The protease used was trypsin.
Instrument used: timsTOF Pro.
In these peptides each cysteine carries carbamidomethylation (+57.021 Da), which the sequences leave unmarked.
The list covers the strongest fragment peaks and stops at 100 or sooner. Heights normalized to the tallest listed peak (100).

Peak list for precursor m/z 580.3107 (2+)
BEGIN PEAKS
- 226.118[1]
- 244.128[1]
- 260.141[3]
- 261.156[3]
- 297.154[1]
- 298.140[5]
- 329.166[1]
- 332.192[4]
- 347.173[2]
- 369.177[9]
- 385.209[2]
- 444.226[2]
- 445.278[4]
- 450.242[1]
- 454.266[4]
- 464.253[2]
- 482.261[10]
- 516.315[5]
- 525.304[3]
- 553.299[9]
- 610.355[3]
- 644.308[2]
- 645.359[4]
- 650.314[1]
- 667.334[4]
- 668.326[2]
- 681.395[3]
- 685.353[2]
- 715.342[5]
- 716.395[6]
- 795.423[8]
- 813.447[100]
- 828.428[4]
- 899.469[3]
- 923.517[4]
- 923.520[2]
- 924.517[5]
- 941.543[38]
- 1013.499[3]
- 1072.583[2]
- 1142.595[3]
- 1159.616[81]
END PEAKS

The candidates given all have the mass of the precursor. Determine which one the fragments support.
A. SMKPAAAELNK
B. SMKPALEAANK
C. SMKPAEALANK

Pick C, SMKPAEALANK. Matching b and y ions: 11 for A, 13 for B and 17 for C.

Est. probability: 0.99
Ion assignments:
244.128 → y(2)-NH3
260.141 → int. MK
261.156 → y(2)
298.140 → int. PAE
329.166 → b(3)-H2O
332.192 → y(3)
347.173 → b(3)
369.177 → int. PAEA
385.209 → int. AEAL
444.226 → b(4)
445.278 → y(4)
450.242 → b(9)^2+
482.261 → int. PAEAL
516.315 → y(5)
553.299 → int. PAEALA
644.308 → b(6)
645.359 → y(6)
715.342 → b(7)
716.395 → y(7)
813.447 → y(8)
828.428 → b(8)
899.469 → b(9)
924.517 → y(9)-NH3
941.543 → y(9)
1013.499 → b(10)
1072.583 → y(10)
1159.616 → precursor